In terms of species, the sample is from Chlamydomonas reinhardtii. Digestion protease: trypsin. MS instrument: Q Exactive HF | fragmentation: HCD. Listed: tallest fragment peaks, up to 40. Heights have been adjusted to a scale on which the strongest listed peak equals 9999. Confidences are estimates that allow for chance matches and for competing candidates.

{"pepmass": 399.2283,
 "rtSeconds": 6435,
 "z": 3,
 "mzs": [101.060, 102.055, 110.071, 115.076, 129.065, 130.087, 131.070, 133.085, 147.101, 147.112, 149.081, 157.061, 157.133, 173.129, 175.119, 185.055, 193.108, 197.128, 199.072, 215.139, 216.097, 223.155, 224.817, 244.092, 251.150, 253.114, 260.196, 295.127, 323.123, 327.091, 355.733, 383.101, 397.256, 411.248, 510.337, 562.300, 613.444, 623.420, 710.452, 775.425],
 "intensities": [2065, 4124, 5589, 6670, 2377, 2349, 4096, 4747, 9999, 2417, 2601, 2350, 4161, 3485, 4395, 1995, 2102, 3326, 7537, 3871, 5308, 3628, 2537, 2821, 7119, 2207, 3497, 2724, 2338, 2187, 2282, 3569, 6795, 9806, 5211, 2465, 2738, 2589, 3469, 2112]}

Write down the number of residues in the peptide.
The peptide is 10 residues long.

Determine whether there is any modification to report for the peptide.
No, there is none to report.

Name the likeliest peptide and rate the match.
NEIESLLHIK (0.99)

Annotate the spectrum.
102.055 [immonium E], 110.071 [immonium H], 130.087 [y1-NH3], 147.112 [y1], 216.097 [a2], 244.092 [b2], 260.196 [y2], 355.733 [y6++], 397.256 [y3], 411.248 [y7-H2O++], 510.337 [y4], 623.420 [y5], 710.452 [y6]